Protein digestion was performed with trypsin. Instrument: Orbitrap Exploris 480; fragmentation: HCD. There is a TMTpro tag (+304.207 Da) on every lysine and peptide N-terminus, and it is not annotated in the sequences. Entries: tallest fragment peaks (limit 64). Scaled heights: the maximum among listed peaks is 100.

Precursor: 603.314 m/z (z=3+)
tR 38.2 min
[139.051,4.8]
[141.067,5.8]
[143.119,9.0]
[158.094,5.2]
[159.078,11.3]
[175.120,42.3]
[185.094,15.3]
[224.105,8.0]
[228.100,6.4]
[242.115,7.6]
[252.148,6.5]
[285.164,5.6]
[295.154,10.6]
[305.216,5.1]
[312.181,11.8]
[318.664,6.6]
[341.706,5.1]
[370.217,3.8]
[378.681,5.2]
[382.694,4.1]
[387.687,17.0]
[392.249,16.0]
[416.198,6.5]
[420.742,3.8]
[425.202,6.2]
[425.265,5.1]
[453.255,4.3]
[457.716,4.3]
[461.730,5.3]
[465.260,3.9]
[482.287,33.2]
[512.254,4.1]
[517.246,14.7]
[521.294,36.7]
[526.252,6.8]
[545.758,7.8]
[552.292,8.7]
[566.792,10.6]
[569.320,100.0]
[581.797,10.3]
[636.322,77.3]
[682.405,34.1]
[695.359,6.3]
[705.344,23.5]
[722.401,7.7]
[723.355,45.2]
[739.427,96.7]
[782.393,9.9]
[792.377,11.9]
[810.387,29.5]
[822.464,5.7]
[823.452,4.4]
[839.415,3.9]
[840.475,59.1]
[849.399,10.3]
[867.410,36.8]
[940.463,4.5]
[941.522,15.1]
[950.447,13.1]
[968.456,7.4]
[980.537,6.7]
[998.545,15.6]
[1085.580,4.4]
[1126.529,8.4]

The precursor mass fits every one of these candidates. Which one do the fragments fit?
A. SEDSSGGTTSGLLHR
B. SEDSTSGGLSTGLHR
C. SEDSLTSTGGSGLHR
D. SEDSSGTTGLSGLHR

Option D: SEDSSGTTGLSGLHR.

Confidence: 0.99
Peak annotations: 175.12 (y1), 312.18 (y2), 425.27 (y3), 482.29 (y4), 569.32 (y5), 285.16 (y5^2), 682.41 (y6), 341.71 (y6^2), 739.43 (y7), 370.22 (y7^2), 840.48 (y8), 420.74 (y8^2), 941.52 (y9), 998.55 (y10), 1085.58 (y11), 392.25 (b1), 521.29 (b2), 636.32 (b3), 723.36 (b4), 810.39 (b5), 867.41 (b6), 968.46 (b7), 1126.53 (b9), 158.09 (y1-NH3), 295.15 (y2-NH3), 465.26 (y4-NH3), 552.29 (y5-NH3), 722.40 (y7-NH3), 822.46 (y8-H2O), 823.45 (y8-NH3), 980.54 (y10-H2O), 705.34 (b4-H2O), 792.38 (b5-H2O), 849.40 (b6-H2O), 950.45 (b7-H2O), 695.36 (a4), 782.39 (a5), 839.42 (a6), 940.46 (a7), 141.07 (int GT-H2O), 159.08 (int GT), 305.22 (cleaved tag)